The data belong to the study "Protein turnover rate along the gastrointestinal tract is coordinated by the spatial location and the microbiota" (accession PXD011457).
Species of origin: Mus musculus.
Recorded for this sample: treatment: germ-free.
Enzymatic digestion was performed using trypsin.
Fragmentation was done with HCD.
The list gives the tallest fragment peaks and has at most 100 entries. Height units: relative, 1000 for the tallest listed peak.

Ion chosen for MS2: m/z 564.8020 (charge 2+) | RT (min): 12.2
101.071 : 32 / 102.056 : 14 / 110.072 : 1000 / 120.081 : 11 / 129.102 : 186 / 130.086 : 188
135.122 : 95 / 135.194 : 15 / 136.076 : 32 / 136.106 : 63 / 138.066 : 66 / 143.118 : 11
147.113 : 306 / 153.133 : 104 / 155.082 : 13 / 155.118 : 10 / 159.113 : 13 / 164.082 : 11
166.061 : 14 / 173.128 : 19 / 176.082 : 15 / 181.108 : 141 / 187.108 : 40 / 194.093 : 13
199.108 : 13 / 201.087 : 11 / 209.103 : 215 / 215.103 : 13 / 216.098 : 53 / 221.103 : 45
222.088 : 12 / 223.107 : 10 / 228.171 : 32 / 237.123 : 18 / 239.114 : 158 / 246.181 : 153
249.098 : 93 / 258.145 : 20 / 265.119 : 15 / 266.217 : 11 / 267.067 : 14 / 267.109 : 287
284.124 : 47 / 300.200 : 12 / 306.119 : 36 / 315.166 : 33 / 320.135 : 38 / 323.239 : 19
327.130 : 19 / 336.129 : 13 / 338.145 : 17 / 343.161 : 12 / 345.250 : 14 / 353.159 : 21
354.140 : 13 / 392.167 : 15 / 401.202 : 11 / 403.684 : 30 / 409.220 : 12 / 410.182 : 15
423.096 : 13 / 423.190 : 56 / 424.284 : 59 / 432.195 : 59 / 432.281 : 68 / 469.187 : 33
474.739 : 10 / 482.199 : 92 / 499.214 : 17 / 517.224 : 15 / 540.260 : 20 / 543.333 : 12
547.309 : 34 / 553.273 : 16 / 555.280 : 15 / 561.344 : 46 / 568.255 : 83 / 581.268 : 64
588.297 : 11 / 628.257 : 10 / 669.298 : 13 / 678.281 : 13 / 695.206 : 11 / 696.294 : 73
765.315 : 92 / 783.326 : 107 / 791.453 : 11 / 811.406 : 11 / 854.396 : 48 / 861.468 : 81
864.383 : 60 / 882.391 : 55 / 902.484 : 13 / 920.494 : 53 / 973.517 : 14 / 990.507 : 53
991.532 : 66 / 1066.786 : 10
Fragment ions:
102.056: immonium E
110.072: immonium H
135.122: y1-H2O
136.106: y1-NH3
153.133: y1
181.108: a2
209.103: b2
266.217: y2
320.135: b3-H2O
323.239: y3
338.145: b3
353.159: b6(2+)
403.684: b7(2+)
409.220: internal HTGL
423.190: b8-H2O(2+)
424.284: y4
432.195: b8(2+)
469.187: b4
540.260: a5
543.333: y5-H2O
561.344: y5
568.255: b5
791.453: y7
902.484: y8-H2O
920.494: y8
973.517: y9-H2O
991.532: y9
Putative peptide: HAEMVHTGLK[+6.0201] - 99%
Modified residues: a heavy SILAC label on K10 | Molecular formula: C42[13C]6H79N15O14S | Monoisotopic mass: 1127.5853 Da | Precursor mass error: +3.7 ppm | Intensity explained: 42% | Bonds covered: 9 of 9 | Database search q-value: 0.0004 | Protein: Adenylyl cyclase-associated protein 1 (Cap1, P40124) | Organism: Mus musculus | Precursor neutral mass: 1127.589 Da | Stretches of unproven order: none